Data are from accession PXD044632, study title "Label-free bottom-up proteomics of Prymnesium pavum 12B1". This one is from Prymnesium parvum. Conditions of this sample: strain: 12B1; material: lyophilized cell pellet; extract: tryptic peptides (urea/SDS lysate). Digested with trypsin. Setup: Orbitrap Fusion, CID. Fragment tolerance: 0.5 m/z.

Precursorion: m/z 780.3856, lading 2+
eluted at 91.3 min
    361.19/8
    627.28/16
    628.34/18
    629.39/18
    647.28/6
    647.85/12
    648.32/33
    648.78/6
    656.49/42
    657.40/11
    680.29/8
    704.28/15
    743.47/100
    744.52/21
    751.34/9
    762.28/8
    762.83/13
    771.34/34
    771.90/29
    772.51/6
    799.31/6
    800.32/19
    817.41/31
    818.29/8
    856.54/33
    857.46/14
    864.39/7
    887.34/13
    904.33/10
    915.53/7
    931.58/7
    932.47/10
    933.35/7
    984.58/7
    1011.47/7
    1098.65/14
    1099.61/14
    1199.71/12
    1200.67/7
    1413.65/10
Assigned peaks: y7+ (743.47); y6+ (656.49); p-H2O++ (771.34); y8+ (856.54); b7+ (817.41); y7+ isotope (744.52); b7-NH3+ (800.32); b6+ (704.28); y8+ isotope (857.46); y10+ (1098.65); b8-NH3+ (887.34); y11+ (1199.71); y6+ isotope (657.40); b13+ (1413.65); b8+ (904.33); b7+ isotope (818.29); b3+ (361.19); y11+ isotope (1200.67); y9+ (984.58); b7-H2O+ (799.31)
Rank 1: NDMTNQISPADLLK
Confidence: secure, 99%
Other candidates: nothing close
Mods: none; Mass error: -6.1 ppm; Share of listed intensity explained: 63%; Bonds covered: 7 of 13; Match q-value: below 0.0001; From protein: proline--tRNA ligase (AB1Y20_000648, A0AB34K5F4); Species: Prymnesium parvum; Observed mass: 1558.757 Da; Order taken from the database: N1-M3, P9-L13